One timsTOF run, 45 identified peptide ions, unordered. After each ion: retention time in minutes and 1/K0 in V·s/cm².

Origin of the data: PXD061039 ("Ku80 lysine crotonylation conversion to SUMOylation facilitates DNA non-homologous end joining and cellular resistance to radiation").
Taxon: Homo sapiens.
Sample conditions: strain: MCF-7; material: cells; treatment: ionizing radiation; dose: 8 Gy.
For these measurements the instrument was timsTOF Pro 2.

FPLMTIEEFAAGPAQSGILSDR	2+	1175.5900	81.4	1.285
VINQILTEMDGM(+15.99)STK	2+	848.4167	44.7	1.088
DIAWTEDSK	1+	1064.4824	19.3	1.208
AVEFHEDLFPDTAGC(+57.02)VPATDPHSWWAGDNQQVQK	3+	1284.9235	64.6	1.133
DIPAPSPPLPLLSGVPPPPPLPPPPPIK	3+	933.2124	85.3	0.978
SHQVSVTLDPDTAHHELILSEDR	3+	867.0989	33.9	1.009
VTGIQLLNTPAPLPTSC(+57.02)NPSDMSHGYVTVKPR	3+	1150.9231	56.7	1.139
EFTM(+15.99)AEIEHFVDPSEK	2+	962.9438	49.3	1.160
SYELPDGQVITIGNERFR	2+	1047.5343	51.6	1.207
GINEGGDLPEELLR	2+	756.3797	51.9	1.024
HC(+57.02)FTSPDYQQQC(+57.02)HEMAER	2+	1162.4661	11.6	1.198
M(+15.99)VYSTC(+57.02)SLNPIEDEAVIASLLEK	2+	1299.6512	84.8	1.343
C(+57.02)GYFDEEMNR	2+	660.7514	23.1	0.953
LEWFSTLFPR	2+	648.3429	77.3	0.954
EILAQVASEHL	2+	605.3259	44.3	0.936
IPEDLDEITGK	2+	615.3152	35.5	0.929
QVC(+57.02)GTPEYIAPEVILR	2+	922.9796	57.3	1.133
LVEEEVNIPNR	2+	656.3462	25.6	0.935
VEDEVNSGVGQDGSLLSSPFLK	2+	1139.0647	63.1	1.271
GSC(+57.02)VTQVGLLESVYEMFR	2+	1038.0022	85.7	1.212
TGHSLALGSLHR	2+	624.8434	9.2	0.990
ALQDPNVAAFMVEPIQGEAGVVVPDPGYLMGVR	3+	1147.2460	85.5	1.159
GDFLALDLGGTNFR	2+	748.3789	68.3	1.033
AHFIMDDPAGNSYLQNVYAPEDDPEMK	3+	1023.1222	58.6	1.036
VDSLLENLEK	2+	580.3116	41.5	0.902
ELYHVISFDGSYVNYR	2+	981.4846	51.3	1.166
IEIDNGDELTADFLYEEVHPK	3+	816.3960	68.9	1.074
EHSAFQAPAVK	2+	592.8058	9.9	0.905
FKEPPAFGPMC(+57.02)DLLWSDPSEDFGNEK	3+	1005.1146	76.9	1.039
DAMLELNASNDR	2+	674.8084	28.7	0.975
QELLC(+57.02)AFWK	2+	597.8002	57.4	0.925
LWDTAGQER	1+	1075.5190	31.5	1.355
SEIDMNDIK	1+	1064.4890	20.8	1.165
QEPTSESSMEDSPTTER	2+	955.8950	9.8	1.106
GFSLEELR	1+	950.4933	38.5	1.216
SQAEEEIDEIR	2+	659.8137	20.8	0.939
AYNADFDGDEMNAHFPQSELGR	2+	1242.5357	43.8	1.269
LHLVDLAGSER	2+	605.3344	26.4	0.926
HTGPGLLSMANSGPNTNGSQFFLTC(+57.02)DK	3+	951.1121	56.6	1.020
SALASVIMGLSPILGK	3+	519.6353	82.6	0.859
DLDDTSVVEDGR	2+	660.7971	22.3	0.941
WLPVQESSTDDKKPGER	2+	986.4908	13.2	1.162
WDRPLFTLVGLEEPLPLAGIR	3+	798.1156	83.6	0.946
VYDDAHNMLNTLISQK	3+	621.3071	49.7	0.837
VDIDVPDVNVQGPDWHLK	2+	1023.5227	59.2	1.181